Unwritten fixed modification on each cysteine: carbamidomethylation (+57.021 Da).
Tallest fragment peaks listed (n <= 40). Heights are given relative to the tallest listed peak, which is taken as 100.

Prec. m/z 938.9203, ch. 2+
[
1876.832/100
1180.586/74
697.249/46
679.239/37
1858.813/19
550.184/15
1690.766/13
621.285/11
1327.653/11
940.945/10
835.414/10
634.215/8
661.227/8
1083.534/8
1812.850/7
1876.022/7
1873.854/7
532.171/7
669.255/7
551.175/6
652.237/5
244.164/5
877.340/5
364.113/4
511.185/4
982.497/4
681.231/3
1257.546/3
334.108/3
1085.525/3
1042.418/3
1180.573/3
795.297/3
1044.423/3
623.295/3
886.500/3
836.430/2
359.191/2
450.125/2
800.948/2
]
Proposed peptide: GEM[+15.9949]DTFPTFK[+86.0368]FDDPK, 90%
Modifications: oxidation on M3 and hydroxyisobutyrylation on K10
Formula: C85H121N17O29S
Monoisotopic mass: 1875.8237 Da
Mass error: +1.3 ppm
Matched intensity: 76%
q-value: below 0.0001
From protein: ATP synthase peripheral stalk subunit F6, mitochondrial (Atp5pf, P97450)
Organism: Mus musculus
Fragment matches: y2 244.164, b3 334.108, y3 359.191, int(M[+15.9949]DTF) 511.185, b5-H2O 532.171, b5 550.184, y5 621.285, a6 669.255, b6-H2O 679.239, b6 697.249, y6 835.414, b8-H2O 877.340, y7 982.497, b9 1042.418, y8 1083.534, y9 1180.586, y10 1327.653, y13 1690.766, precursor 1876.832

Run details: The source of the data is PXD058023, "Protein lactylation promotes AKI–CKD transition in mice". Sampled organism(s): Mus musculus. The sample: material: kidney. Proteins were proteolysed with trypsin. Source instrument: timsTOF Pro. Fragments with a clear isotope pattern were recalculated as singly charged ions.